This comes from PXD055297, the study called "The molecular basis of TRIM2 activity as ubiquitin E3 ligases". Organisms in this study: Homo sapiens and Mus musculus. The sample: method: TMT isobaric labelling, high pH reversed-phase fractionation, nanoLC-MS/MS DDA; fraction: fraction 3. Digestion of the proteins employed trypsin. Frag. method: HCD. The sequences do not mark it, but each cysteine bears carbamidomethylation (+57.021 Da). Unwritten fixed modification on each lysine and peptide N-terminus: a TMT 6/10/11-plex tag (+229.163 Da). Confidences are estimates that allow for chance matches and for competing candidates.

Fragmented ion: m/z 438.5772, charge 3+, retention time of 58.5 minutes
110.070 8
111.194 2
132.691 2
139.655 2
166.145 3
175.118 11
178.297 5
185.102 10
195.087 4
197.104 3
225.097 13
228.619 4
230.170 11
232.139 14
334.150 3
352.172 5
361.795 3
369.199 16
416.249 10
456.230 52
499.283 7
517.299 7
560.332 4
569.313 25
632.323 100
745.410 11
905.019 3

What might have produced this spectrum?
  WTDILSHGR | 99%

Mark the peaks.
110.070: imm(H), 175.118: y1, 185.102: y3 2+, 195.087: internal HG, 197.104: internal SH-CO, 225.097: internal SH, 228.619: y4 2+, 230.170: intact tag, 232.139: y2, 352.172: y3-NH3, 369.199: y3, 416.249: b1, 456.230: y4, 499.283: b2-H2O, 517.299: b2, 569.313: y5, 632.323: b3, 745.410: b4

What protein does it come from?
Chromodomain-helicase-DNA-binding protein 7 (CHD7, Q9P2D1, Homo sapiens), residues 1621 to 1629 (not unique: other genes encoding it, 1).

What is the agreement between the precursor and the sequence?
Computed m/z 438.5770, giving +0.5 ppm error.

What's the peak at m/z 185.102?
You are looking at y3 2+ at m/z 185.102, which corresponds to the last 3 residues (HGR), charge 2+.

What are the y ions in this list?
y1, y2, y3, y4 and y5.